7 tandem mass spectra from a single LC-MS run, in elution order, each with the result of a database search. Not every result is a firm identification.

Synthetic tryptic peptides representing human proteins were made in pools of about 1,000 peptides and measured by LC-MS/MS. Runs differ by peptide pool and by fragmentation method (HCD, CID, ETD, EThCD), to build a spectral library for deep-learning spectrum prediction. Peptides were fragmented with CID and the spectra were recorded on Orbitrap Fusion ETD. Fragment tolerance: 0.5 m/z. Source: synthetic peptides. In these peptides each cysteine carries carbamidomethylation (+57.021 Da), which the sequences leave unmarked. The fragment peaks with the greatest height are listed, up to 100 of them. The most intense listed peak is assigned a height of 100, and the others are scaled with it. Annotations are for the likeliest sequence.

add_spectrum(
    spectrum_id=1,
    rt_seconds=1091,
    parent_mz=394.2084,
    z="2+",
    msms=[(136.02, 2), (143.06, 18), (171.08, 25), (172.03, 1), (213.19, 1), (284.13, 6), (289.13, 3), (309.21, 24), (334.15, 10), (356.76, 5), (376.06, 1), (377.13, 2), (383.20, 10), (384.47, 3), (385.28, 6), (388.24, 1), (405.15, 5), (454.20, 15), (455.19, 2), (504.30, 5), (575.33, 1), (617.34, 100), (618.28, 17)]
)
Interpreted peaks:
- a2, 143.06
- b2, 171.08
- y2, 213.19
- y3, 284.13
- y6^2, 309.21
- b3, 334.15
- b7^2, 356.76
- y4, 383.20
- precursor-H2O^2, 385.28
- b4, 405.15
- y5, 454.20
- y5 isotope, 455.19
- b5, 504.30
- b6, 575.33
- y6, 617.34
- y6 isotope, 618.28
Proposed peptides:
1) AVYAVAHG | 99%
PTMs: none
Stretches of unproven order: A1-V2

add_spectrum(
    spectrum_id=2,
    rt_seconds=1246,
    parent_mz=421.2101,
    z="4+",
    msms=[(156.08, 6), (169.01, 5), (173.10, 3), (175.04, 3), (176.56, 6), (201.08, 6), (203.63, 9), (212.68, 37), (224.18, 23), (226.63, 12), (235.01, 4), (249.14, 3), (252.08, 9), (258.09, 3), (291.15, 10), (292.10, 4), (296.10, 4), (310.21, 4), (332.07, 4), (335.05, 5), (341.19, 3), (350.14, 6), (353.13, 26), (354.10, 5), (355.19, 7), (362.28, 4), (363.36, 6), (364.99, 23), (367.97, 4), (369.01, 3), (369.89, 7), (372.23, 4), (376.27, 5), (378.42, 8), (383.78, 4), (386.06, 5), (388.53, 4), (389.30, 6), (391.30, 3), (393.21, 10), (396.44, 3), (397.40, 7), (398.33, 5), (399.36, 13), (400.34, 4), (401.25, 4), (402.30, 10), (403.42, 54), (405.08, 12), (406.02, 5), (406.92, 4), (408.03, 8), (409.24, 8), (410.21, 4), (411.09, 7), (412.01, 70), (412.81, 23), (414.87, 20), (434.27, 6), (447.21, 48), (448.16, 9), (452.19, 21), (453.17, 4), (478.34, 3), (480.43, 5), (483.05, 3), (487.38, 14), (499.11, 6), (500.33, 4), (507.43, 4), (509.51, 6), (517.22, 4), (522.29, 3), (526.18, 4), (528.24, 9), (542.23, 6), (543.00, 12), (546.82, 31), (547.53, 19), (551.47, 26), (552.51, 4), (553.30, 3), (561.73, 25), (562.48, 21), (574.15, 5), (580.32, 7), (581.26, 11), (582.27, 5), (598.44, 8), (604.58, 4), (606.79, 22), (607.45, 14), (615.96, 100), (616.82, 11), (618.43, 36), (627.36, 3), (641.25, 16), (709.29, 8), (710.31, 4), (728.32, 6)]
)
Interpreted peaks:
- y1, 156.08
- a2 or y4^2, 224.18
- b4^2, 226.63
- b2, 252.08
- b5^2, 291.15
- y3, 350.14
- b3, 353.13
- b3 isotope, 354.10
- b7^2, 412.01
- y4, 447.21
- y4 isotope, 448.16
- b4, 452.19
- b4 isotope, 453.17
- y8^2, 487.38
- y9^2, 551.47
- b9^2, 561.73
- b5, 581.26
- b5 isotope, 582.27
- y10^2, 615.96
- b10^2, 618.43
- b6, 709.29
- b6 isotope, 710.31
Proposed peptides:
1) HNTVEQLHYIPGHH | 99%
PTMs: none
Stretches of unproven order: H1-N2, H8-Y9, G12-H13

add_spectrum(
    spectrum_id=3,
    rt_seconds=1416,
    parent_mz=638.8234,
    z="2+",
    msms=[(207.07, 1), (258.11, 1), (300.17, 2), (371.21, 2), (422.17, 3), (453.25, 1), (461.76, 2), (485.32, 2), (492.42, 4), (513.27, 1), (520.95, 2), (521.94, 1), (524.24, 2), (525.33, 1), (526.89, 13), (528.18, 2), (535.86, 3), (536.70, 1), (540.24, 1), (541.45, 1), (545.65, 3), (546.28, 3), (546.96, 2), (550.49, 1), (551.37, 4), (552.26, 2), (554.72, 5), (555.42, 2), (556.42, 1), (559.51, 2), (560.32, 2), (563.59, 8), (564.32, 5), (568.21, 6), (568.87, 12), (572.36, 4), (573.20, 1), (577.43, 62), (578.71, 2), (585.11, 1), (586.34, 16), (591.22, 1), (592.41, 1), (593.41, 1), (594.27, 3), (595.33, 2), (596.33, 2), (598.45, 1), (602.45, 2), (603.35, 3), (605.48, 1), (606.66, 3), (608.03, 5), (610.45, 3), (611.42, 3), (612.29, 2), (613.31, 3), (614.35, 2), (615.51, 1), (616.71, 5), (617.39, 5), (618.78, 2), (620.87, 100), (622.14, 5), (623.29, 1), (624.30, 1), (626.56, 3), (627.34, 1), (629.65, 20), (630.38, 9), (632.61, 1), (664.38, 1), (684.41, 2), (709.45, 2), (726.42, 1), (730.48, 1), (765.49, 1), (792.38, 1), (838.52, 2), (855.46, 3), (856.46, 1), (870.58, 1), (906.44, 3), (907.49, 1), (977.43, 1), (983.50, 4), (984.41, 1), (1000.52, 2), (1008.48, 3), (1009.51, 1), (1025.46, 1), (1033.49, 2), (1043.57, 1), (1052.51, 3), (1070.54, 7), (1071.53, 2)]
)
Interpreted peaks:
- b4, 371.21
- y4, 422.17
- b10-H2O^2, 526.89
- y5, 551.37
- y5 isotope, 552.26
- b11-H2O^2, 577.43
- b11^2, 586.34
- b6-NH3, 596.33
- y11^2, 610.45
- b6, 613.31
- precursor-H2O^2, 629.65
- b8, 855.46
- b8 isotope, 856.46
- y8, 906.44
- y8 isotope, 907.49
- b9, 983.50
- b9 isotope, 984.41
- b10-H2O, 1052.51
- b10, 1070.54
- b10 isotope, 1071.53
Proposed peptides:
1) GEIANQLEKSTS | 99%
PTMs: none
Stretches of unproven order: E2-A4, N5-Q6

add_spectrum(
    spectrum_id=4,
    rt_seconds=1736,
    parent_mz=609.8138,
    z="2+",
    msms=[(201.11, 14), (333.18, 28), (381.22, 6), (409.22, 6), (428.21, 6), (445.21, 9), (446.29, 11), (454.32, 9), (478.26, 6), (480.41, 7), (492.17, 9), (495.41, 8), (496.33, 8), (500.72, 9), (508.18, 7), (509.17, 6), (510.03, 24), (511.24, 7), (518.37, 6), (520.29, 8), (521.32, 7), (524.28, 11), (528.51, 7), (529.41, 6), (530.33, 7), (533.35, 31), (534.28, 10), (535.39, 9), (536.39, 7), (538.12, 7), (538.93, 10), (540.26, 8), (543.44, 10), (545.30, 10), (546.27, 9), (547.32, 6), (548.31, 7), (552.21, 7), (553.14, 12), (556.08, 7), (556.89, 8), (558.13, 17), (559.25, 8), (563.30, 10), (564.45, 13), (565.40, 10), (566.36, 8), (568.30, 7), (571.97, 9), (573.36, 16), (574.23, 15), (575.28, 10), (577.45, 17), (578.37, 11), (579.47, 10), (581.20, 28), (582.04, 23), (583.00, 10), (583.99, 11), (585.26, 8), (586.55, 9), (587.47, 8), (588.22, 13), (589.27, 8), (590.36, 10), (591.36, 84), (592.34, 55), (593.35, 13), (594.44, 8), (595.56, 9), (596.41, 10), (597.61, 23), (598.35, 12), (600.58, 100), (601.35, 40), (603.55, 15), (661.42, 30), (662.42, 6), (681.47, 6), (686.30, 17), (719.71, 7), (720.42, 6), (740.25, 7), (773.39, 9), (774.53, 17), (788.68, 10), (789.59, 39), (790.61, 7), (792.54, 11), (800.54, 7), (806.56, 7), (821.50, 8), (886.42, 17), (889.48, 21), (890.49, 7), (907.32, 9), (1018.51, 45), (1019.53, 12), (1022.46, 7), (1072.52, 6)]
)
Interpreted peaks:
- b2, 201.11
- y3, 333.18
- b4 or y8^2, 445.21
- y4, 446.29
- a5, 530.33
- y5, 533.35
- y5 isotope, 534.28
- b5-H2O, 540.26
- precursor-H2O^2, 600.58
- y6, 661.42
- y6 isotope, 662.42
- b6, 686.30
- b7, 773.39
- y7, 774.53
- b8, 886.42
- y8, 889.48
- y8 isotope, 890.49
- y9, 1018.51
- y9 isotope, 1019.53
- b10, 1072.52
Proposed peptides:
1) AEEDLQSLSVK | 99%
PTMs: none
Stretches of unproven order: A1-E2, S9-V10

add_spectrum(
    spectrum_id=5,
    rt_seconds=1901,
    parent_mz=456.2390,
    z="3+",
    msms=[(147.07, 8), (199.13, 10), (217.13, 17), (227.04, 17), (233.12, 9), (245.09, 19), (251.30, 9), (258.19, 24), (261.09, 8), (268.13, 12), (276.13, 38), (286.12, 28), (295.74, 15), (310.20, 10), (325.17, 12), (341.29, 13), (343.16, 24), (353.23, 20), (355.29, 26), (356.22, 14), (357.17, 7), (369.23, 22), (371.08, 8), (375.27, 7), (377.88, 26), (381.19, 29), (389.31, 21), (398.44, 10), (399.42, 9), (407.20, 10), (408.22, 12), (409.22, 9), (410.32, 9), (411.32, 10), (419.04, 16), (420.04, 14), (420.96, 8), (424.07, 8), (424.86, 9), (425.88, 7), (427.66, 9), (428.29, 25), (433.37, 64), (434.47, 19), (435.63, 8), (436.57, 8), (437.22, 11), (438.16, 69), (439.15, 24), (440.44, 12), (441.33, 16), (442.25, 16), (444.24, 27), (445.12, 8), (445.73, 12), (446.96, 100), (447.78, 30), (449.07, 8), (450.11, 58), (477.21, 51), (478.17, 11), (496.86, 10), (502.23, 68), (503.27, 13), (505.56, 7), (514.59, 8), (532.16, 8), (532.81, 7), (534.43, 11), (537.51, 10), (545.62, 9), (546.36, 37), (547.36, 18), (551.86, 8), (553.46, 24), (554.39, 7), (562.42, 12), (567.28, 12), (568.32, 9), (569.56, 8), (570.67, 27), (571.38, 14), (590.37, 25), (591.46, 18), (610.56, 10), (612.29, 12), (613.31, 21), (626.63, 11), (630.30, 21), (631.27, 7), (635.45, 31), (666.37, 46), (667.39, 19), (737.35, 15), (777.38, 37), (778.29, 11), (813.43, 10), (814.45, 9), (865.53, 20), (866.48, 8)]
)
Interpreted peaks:
- y1, 147.07
- a2, 199.13
- b2, 227.04
- y2, 276.13
- b5^2, 295.74
- b6^2, 369.23
- y6^2, 389.31
- b7^2, 433.37
- y7^2, 445.73
- b4, 477.21
- b4 isotope, 478.17
- y4, 502.23
- y4 isotope, 503.27
- b9^2, 546.36
- b5, 590.37
- y5, 630.30
- y5 isotope, 631.27
- y10^2, 635.45
- b6, 737.35
- y6, 777.38
- y6 isotope, 778.29
- b7, 865.53
- b7 isotope, 866.48
Proposed peptides:
1) PELHIFQPEEK | 99%
PTMs: none
Stretches of unproven order: L3-H4, P8-E9

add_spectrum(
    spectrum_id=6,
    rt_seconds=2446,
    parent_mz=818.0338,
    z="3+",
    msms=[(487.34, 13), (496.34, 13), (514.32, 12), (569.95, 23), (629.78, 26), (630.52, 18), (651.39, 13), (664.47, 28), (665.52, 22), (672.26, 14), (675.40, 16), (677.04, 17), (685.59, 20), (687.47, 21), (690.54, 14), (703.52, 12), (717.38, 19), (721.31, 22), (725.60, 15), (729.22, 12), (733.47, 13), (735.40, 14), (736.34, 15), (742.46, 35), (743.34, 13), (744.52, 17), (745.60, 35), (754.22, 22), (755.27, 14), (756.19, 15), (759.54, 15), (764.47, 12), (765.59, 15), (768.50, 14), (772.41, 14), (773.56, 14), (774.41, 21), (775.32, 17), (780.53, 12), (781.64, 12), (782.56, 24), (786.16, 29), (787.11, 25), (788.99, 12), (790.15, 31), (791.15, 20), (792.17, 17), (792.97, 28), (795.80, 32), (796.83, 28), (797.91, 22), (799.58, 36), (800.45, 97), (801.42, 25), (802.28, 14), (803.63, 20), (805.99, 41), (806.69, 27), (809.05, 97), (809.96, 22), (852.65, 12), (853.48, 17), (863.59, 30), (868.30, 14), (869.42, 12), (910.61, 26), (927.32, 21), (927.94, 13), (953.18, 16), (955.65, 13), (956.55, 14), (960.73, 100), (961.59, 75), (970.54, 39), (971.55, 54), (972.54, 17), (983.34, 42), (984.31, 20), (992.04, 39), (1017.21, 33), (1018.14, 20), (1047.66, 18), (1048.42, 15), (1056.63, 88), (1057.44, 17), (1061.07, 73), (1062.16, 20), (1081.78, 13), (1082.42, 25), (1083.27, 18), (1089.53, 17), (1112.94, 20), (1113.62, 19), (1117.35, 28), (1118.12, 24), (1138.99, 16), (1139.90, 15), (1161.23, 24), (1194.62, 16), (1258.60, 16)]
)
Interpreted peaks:
- b5-H2O, 514.32
- y6, 721.31
- b14^2, 735.40
- y20^3, 745.60
- b15^2, 792.97
- y14^2, 795.80
- y15^2, 853.48
- y7, 868.30
- y16^2, 910.61
- y17^2, 960.73
- y8, 983.34
- y8 isotope, 984.31
- y18^2, 1017.21
- b10, 1056.63
- b10 isotope, 1057.44
- y19^2, 1061.07
- y9, 1082.42
- y9 isotope, 1083.27
- y21^2, 1161.23
Proposed peptides:
1) MSLSITNN[+0.9840]GHSVQVDFNDSDDR | 75%
2) MSLSITN[+0.9840]NGHSVQVDFNDSDDR | 5%
These differ only in where the modification sits.

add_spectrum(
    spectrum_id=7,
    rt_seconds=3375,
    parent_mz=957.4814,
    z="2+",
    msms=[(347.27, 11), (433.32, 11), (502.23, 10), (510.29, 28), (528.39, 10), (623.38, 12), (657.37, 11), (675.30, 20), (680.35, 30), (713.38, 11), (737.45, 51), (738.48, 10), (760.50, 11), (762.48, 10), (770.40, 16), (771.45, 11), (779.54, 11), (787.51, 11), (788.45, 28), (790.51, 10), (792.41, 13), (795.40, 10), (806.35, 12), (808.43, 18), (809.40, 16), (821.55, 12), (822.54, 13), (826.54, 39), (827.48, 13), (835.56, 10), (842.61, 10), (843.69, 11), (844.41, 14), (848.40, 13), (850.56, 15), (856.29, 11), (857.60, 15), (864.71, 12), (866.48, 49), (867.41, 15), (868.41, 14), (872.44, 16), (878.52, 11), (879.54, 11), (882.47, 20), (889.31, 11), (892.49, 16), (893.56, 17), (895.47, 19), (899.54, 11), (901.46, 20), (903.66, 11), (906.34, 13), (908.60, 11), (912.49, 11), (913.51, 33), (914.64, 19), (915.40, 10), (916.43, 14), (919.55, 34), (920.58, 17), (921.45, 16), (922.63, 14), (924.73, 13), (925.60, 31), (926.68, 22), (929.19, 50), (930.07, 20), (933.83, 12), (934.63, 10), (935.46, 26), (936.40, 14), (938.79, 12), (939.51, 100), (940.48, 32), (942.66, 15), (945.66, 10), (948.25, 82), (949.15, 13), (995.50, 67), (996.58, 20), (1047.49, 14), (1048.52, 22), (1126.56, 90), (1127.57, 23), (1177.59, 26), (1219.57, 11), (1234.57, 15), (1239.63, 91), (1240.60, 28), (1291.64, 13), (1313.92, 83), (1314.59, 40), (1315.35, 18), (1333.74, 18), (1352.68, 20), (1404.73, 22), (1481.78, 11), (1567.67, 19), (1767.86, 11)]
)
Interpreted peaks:
- y3, 347.27
- b4, 433.32
- y4, 510.29
- y5, 623.38
- b6-H2O, 657.37
- b6, 675.30
- y6, 680.35
- y7, 737.45
- y7 isotope, 738.48
- a7, 760.50
- b7-H2O, 770.40
- b7, 788.45
- y8, 866.48
- y8 isotope, 867.41
- b8-H2O, 901.46
- b8, 919.55
- b8 isotope, 920.58
- precursor-H2O^2, 948.25
- y9, 995.50
- y9 isotope, 996.58
- b9, 1048.52
- y10, 1126.56
- y10 isotope, 1127.57
- b10, 1177.59
- b11, 1234.57
- y11, 1239.63
- y11 isotope, 1240.60
- b12, 1291.64
- y12, 1352.68
- b13, 1404.73
- y13, 1481.78
- b14, 1567.67
- b16, 1767.86
Proposed peptides:
1) FGLDEILMEEGGIYSLK | 99%
PTMs: none
Stretches of unproven order: F1-D4, S15-L16